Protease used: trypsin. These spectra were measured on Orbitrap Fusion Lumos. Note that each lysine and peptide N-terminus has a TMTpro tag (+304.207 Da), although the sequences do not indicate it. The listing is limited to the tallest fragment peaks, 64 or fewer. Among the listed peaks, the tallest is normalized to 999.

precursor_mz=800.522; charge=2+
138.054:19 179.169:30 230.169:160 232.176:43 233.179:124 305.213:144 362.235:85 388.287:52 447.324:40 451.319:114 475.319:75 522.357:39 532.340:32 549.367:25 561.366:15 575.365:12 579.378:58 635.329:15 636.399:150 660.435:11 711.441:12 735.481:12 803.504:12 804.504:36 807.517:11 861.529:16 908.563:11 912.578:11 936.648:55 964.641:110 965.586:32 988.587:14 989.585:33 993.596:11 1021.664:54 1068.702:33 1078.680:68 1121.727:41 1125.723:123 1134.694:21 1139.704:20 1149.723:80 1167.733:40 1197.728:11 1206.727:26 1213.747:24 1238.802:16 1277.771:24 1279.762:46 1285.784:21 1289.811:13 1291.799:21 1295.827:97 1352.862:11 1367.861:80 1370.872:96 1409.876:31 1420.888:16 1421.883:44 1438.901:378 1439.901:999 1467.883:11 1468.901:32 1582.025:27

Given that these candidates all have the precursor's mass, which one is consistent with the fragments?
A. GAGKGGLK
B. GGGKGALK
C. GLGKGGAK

C, GLGKGGAK.

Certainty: high
Ion assignments: 451.319: y1; 522.357: y2; 579.378: y3; 636.399: y4; 1068.702: y5; 1125.723: y6; 1238.802: y7; 362.235: b1; 475.319: b2; 532.340: b3; 964.641: b4; 1021.664: b5; 1078.680: b6; 1149.723: b7; 575.365: b7^2; 561.366: y3-H2O; 447.324: a2; 936.648: a4; 1121.727: a7; 660.435: int LGKG; 305.213: tag ion